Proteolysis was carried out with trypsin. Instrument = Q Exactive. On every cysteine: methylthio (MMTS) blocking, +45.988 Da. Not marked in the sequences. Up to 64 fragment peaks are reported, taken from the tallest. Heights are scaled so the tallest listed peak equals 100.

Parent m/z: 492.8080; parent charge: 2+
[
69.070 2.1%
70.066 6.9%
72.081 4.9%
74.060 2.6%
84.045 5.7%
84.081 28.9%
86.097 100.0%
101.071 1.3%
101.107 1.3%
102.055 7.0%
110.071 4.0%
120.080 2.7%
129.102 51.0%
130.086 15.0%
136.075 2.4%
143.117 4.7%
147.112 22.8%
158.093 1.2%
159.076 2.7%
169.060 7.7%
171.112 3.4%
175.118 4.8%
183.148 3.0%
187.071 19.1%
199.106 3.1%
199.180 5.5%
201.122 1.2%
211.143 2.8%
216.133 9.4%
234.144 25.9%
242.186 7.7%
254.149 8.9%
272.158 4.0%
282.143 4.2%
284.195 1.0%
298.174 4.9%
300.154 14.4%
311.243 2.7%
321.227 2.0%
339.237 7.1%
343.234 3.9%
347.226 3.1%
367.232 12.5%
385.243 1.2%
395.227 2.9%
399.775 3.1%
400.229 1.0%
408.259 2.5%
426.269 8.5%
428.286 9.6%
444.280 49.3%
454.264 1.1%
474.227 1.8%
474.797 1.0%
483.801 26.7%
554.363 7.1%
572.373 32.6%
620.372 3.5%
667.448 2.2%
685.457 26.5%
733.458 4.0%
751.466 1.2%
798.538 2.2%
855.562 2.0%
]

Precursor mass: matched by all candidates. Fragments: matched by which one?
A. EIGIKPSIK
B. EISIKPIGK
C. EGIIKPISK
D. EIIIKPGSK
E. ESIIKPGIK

Option C, EGIIKPISK.

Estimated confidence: secure, 99%
Assigned peaks:
- 70.07: imm. P
- 84.05: imm. E-H2O
- 84.08: imm. K-NH3
- 86.10: imm. L/I
- 101.11: imm. K
- 102.06: a1
- 129.10: y1-H2O
- 130.09: y1-NH3
- 143.12: GI-CO internal
- 147.11: y1
- 159.08: a2
- 169.06: b2-H2O
- 171.11: GI internal
- 183.15: PI-CO internal
- 187.07: b2
- 201.12: IS internal
- 211.14: PI internal
- 216.13: y2-H2O
- 234.14: y2
- 242.19: IK internal
- 272.16: a3
- 282.14: b3-H2O
- 284.20: GII internal
- 298.17: PIS internal
- 300.15: b3
- 339.24: IKP internal
- 343.23: y6 2+
- 347.23: y3
- 367.23: b7-H2O 2+
- 395.23: b4-H2O
- 399.78: y7 2+
- 426.27: y4-H2O
- 428.29: y8 2+
- 444.28: y4
- 483.80: parent-H2O 2+
- 554.36: y5-H2O
- 572.37: y5
- 620.37: b6-H2O
- 667.45: y6-H2O
- 685.46: y6
- 733.46: b7-H2O
- 751.47: b7
- 798.54: y7
- 855.56: y8